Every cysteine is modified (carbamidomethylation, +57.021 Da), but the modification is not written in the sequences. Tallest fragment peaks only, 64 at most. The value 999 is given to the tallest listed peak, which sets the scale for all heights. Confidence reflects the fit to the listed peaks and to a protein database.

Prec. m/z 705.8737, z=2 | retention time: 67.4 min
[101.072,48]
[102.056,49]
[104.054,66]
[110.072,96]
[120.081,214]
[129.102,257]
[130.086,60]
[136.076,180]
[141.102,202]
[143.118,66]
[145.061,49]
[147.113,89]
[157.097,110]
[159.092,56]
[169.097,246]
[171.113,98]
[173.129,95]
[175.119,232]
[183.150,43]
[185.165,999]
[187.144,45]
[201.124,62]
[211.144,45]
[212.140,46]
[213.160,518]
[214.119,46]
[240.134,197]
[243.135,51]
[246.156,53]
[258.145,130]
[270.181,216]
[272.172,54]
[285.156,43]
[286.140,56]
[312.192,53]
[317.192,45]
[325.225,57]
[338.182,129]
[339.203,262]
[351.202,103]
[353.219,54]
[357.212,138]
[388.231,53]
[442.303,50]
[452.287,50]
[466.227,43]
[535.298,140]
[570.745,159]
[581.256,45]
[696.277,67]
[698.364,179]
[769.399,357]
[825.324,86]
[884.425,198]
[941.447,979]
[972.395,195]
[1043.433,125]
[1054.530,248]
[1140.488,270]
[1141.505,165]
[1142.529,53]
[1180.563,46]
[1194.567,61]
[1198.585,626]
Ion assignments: imm. F (120.08), imm. Y (136.08), int. LG-CO (143.12), int. GS (145.06), int. LG (171.11), int. SI-CO (173.13), y1+ (175.12), a2+ (185.17), int. SI (201.12), b2+ (213.16), int. AAA (214.12), int. LGS-H2O (240.13), y2+ (246.16), int. LGS (258.15), b3+ (270.18), int. IGD (286.14), y3+ (317.19), b4-H2O+ (339.20), b4+ (357.21), y4+ (388.23), b5-H2O+ (452.29), y5+ (535.30), y6+ (698.36), y7+ (769.40), y8+ (884.43), y9+ (941.45), y10+ (1054.53), y12-H2O+ (1180.56), y12+ (1198.59)
Ranked matches:
1. VLGSIGDAYFAAAR, probability 99%
Modifications: none
Calculated mass: 1409.7303 Da
Error: +1.8 ppm
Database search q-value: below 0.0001
Source protein: MJ0042 family finger-like domain/tetratricopeptide repeat protein (MXAN_1942, Q1DAZ3)
Residues: 1514-1527
Organism: Myxococcus xanthus
Precursor neutral mass: 1409.733 Da
Stretches of unproven order: V1-L2

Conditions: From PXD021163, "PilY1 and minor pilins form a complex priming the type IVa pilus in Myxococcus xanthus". The sample under study is from Myxococcus xanthus DK 1622. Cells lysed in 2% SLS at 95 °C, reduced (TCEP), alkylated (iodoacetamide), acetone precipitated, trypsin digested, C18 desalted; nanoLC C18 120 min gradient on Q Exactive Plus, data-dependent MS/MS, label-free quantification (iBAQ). Sample conditions: strain: DK1622 derivative. Protease: trypsin.